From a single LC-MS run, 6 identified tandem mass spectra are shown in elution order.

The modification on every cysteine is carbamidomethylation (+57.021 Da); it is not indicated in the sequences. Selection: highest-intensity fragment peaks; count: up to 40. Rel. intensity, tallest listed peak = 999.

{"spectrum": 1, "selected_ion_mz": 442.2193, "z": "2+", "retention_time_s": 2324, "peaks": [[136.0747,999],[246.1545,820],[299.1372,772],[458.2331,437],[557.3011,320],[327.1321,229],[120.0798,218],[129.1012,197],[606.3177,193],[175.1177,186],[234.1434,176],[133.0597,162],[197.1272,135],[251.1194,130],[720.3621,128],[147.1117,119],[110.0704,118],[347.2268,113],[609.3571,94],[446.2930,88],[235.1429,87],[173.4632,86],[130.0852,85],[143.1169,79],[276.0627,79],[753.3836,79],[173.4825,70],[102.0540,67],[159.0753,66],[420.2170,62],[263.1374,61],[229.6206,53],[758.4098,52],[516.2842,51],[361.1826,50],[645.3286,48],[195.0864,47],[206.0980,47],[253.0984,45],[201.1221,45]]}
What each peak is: 175.1177 y1, 246.1545 y2, 361.1826 y3, 458.2331 y4, 229.6206 y4++, 557.3011 y5, 720.3621 y6, 327.1321 b2, 299.1372 a2, 197.1272 internal-VP, 235.1429 internal-YV-CO, 263.1374 internal-YV, 136.0747 imm(Y)
Top candidate: YYVPDAR
Assignment confidence: high
Calculated monoisotopic mass: 882.4236 Da; Matched intensity: 62%; Backbone bonds with an ion: 6 of 6

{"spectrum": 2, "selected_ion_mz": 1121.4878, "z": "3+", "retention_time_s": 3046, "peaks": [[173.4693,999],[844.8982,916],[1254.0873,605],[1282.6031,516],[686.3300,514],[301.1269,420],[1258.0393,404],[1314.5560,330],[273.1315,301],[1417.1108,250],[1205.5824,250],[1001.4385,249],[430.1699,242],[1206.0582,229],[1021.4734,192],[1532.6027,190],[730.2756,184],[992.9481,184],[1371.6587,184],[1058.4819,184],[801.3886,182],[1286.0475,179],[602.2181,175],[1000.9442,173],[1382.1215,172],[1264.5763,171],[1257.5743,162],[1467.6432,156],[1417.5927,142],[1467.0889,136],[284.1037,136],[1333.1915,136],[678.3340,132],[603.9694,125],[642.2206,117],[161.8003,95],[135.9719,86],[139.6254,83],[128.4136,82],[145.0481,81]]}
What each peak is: 678.3340 y6, 1264.5763 y12, 1000.9442 y18++, 1257.5743 y24++, 1286.0475 y25++, 1314.5560 y26++, 301.1269 b2, 430.1699 b3, 284.1037 b2-NH3, 273.1315 a2, 1001.4385 y18++ 13C
Top candidate: NWETGFGGPGASSNPCSQTYHGPSAHSESEVK
Assignment confidence: fairly high
Calculated monoisotopic mass: 3361.4330 Da; Matched intensity: 25%; Backbone bonds with an ion: 8 of 31

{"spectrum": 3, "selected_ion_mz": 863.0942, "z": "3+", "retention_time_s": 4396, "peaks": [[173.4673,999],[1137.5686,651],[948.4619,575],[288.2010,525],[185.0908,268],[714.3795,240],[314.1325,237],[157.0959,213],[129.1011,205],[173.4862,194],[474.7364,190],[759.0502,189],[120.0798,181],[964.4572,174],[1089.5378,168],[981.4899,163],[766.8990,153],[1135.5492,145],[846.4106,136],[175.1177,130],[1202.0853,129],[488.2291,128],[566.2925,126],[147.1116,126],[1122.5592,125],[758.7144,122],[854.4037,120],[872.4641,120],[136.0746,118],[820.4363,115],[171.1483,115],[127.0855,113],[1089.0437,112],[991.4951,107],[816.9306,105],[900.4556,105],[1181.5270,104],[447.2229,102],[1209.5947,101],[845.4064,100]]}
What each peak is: 175.1177 y1, 288.2010 y2, 766.8990 y13++, 1089.0437 y19++, 1137.5686 y20++, 758.7144 y20+++, 1202.0853 y21++, 185.0908 b2, 314.1325 b3, 157.0959 a2, 759.0502 y20+++ 13C, 1089.5378 y19++ 13C
Top candidate: SPEPSESELVETSSIREEVVDLR
Assignment confidence: fairly high
Calculated monoisotopic mass: 2586.2661 Da; Matched intensity: 36%; Backbone bonds with an ion: 6 of 22

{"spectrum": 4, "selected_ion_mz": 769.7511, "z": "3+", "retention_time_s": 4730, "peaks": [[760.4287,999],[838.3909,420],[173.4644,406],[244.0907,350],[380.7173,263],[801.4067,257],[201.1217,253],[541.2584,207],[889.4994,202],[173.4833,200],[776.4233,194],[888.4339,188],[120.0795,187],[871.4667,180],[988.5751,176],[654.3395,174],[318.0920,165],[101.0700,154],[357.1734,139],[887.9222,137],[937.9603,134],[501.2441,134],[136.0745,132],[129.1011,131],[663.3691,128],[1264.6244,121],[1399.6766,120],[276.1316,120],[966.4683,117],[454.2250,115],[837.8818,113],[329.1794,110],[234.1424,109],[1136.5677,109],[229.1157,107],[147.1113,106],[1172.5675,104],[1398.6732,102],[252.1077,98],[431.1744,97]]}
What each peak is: 147.1113 y1, 760.4287 y7, 380.7173 y7++, 776.4233 b7, 889.4994 b8, 988.5751 b9, 129.1011 y1-H2O, 871.4667 y8-NH3, 276.1316 internal-GAF, 501.2441 internal-PGAFQ, 101.0700 imm(Q), 120.0795 imm(F)
Top candidate: LPDLHTVIVTDSQQPGAFQIK
Assignment confidence: fairly high
Calculated monoisotopic mass: 2306.2270 Da; Matched intensity: 38%; Backbone bonds with an ion: 5 of 20
Further peaks fit a co-eluting peptide: GADLVSIHNPEEEIFLSGYSK [z=3] - 234.1424 y2, 244.0907 b3, 357.1734 b4, 454.2250 y4, 541.2584 y5, 654.3395 y6, 801.4067 y7, 1172.5675 y10, 1398.6732 y12

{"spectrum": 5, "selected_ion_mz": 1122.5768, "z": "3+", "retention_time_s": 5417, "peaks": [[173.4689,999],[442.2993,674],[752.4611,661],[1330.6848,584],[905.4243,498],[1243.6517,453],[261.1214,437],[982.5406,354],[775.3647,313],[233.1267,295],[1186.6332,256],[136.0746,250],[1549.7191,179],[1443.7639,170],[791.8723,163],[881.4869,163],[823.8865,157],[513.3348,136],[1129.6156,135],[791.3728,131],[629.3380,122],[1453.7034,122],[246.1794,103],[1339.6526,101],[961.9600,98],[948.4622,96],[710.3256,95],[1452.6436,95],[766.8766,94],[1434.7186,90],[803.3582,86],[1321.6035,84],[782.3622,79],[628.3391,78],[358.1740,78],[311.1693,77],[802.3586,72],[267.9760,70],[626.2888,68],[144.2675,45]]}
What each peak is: 246.1794 y2, 442.2993 y4, 513.3348 y5, 752.4611 y8, 881.4869 y9, 982.5406 y10, 1129.6156 y11, 1186.6332 y12, 1243.6517 y13, 1330.6848 y14, 1443.7639 y15, 261.1214 b2, 358.1740 b3, 791.3728 b15++, 905.4243 b17++, 961.9600 b18++, 782.3622 b15-H2O++, 1453.7034 b29-H2O++, 233.1267 a2, 311.1693 internal-PAAA, 136.0746 imm(Y), 791.8723 b15++ 13C
Top candidate: YPPPPKEPSLSSDDALDILSGGFTEPAAAPVVK
Assignment confidence: fairly high
Calculated monoisotopic mass: 3364.7079 Da; Matched intensity: 68%; Backbone bonds with an ion: 15 of 32

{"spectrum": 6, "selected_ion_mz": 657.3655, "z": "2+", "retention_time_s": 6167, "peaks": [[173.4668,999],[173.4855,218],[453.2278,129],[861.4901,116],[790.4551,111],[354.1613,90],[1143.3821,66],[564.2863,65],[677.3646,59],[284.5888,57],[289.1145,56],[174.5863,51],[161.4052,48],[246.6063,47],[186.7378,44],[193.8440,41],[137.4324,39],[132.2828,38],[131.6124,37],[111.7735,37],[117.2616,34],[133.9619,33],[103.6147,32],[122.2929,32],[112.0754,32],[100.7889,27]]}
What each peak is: 564.2863 y5, 677.3646 y6, 790.4551 y7, 861.4901 y8, 354.1613 b3, 453.2278 b4
Top candidate: (pyro)-QEIVALLNGFAR
Assignment confidence: fairly high
Calculated monoisotopic mass: 1312.7139 Da; Matched intensity: 22%; Backbone bonds with an ion: 5 of 11

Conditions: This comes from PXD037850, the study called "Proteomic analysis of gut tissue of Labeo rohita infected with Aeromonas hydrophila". Sample species: Labeo rohita. The sample: material: intestine tissue; treatment: vehicle (PBS injection); time: 48 hours post infection. The proteins had been digested by trypsin. Tandem mass spectra were obtained on Orbitrap Fusion by means of HCD fragmentation.